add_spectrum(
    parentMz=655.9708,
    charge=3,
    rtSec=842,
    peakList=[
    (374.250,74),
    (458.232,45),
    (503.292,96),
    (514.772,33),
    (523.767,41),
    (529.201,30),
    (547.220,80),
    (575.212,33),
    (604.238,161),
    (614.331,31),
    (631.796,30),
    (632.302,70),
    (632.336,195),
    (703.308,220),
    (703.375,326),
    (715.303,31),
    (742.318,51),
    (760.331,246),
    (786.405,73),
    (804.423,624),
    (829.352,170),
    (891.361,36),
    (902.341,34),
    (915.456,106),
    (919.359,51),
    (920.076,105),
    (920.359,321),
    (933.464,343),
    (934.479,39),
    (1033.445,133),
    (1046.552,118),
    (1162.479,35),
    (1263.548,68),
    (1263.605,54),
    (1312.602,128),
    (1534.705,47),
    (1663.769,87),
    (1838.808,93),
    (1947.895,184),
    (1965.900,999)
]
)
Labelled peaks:
y3+ +AKR	374.250
y4+ +E	503.292
y5+ +E	632.336
y6+ +A	703.375
y7+ +T	804.423
y8+ +E	933.464
y9+ +L	1046.552
y11+ +GC[+57.0215]	1263.605
y11++	632.302
y14+ +DGV	1534.705
y15+ +E	1663.769
b4+	547.220
b5+ +G	604.238
b6+ +V	703.308
b7+ +G	760.331
b8+ +C[+57.0215]	920.359
b9+ +L	1033.445
b10+ +E	1162.479
b11+ +T	1263.548
y5-H2O+	614.331
y7-H2O+	786.405
y8-H2O+	915.456
y8-H2O++	458.232
y9-H2O++	514.772
b4-H2O+	529.201
b7-H2O+	742.318
b8-H2O+	902.341
p+	1965.900
Peptide: [+43.0058]-KMEDGVGC[+57.0215]LETAEEAKR (prob. 0.90)
Mods: carbamylation on the N-terminus and carbamidomethylation on C8; Calculated mass: 1964.8932 Da; Error: -1.3 ppm; Share of listed intensity explained: 83%; Cleavages seen: 13 of 16; From protein: Myosin-9 (Myh9, Q8VDD5); Position in protein: 1372-1388; Measured neutral mass: 1964.891 Da

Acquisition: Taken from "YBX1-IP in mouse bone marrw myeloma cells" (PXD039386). Origin (species): Mus musculus. Proteins interacting with YBX1 were immunoprecipitated from total lysate of mouse bone marrow myeloma cells using a YBX1 antibody and identified by mass spectrometry. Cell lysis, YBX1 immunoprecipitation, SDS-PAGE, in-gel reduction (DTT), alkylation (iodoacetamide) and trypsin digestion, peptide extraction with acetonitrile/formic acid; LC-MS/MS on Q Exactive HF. Conditions of this sample: material: bone marrow myeloma cells; treatment: immunoprecipitation with anti-YBX1 antibody; extract: YBX1 immunoprecipitate, in-gel trypsin digest. The proteins underwent trypsin digestion. Fragmentation: CID; instrument: Q Exactive HF.